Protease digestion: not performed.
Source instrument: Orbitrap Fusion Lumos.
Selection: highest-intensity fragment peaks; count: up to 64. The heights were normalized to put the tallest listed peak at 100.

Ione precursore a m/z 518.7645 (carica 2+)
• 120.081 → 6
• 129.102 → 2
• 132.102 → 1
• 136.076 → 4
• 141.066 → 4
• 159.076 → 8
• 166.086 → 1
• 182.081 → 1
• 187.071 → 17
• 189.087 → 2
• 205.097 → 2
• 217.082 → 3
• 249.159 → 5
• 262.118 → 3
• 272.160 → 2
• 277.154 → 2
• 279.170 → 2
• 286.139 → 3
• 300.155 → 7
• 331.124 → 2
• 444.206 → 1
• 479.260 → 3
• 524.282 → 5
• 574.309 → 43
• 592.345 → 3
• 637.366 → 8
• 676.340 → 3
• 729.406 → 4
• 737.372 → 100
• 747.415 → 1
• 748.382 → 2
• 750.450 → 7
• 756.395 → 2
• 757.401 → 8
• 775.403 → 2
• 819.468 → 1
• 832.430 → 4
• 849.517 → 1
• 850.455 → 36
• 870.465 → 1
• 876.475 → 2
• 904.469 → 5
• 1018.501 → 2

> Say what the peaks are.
{"136.076": "Imm-Y", "159.076": "a2", "187.071": "b2", "205.097": "y1", "249.159": "internal IY-28", "262.118": "y2", "272.160": "a3", "277.154": "internal IY", "300.155": "b3", "574.309": "y5", "676.340": "b6", "737.372": "y6", "747.415": "a7", "757.401": "b7-18", "775.403": "b7", "832.430": "b8", "850.455": "y7"}

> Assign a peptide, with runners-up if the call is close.
GEIYGRVGW
Estimated confidence: near certain

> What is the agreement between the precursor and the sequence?
Theoretical m/z 518.7642; mass error +0.6 ppm.